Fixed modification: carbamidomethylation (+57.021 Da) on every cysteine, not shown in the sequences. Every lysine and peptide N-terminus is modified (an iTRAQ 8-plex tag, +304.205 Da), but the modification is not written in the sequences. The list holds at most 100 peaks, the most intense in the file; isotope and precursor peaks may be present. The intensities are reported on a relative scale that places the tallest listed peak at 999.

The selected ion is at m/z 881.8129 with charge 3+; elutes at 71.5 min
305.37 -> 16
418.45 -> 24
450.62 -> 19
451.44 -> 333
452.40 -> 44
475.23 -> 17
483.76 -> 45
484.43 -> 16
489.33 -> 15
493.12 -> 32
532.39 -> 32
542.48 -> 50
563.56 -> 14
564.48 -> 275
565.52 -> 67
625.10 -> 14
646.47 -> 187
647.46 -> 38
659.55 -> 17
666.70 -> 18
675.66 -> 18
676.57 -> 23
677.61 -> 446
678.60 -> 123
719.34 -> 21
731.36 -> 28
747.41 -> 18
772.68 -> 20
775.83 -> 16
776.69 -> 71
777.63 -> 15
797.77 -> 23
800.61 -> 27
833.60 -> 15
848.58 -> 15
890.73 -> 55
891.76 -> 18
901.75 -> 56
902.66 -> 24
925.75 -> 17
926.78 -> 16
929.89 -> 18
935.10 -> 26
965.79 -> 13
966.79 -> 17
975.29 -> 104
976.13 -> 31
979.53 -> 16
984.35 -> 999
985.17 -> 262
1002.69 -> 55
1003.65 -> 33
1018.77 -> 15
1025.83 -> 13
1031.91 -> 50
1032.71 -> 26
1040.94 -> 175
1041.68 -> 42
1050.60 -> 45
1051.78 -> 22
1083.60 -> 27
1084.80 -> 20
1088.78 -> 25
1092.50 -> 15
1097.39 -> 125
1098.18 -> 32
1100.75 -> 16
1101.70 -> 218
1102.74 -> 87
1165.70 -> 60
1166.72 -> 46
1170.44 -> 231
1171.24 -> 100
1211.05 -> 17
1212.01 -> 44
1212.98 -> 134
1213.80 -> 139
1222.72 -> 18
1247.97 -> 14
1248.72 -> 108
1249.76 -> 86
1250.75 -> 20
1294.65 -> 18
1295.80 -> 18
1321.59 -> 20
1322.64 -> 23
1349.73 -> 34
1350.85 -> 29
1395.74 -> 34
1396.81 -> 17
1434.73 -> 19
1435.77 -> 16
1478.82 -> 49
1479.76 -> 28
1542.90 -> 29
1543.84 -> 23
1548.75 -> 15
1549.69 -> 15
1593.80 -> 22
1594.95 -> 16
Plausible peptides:
* LNNPGTTVFTEDCNVLLK [secure]
Chemical formula: C102[13C]14H191N29[15N]2O36S
Intensity explained: 68%
Cleavages seen: 16 of 17
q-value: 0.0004
Stretches of unproven order: P4-G5
What each peak is:
mz,ion
451.44,y1
564.48,y2
677.61,y3
776.69,y4
890.73,y5
1050.60,y6
1165.70,y7
1395.74,y9
1542.90,y10
418.45,b1
532.39,b2
646.47,b3
800.61,b5
901.75,b6
1002.69,b7
1101.70,b8
1248.72,b9
1349.73,b10
1478.82,b11
1593.80,b12
797.77,b12++
984.35,b15++
1040.94,b16++
1097.39,b17++
975.29,b15-H2O++
452.40,y1 M+1
565.52,y2 M+1
647.46,b3 M+1
678.60,y3 M+1
777.63,y4 M+1
891.76,y5 M+1
902.66,b6 M+1
1003.65,b7 M+1
1051.78,y6 M+1
1102.74,b8 M+1
1166.72,y7 M+1
1249.76,b9 M+1
1350.85,b10 M+1
1396.81,y9 M+1
1479.76,b11 M+1
1543.84,y10 M+1
1594.95,b12 M+1

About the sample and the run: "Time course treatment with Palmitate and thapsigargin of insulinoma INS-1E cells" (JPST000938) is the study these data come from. The sample under study is from Rattus rattus. Experimental condition: material: INS-1E insulinoma cells; strain: INS-1E. The proteins underwent trypsin digestion. Instrument: LTQ Orbitrap Velos (fragmentation by CID). Fragment masses are of low resolution, good to about 0.5 m/z.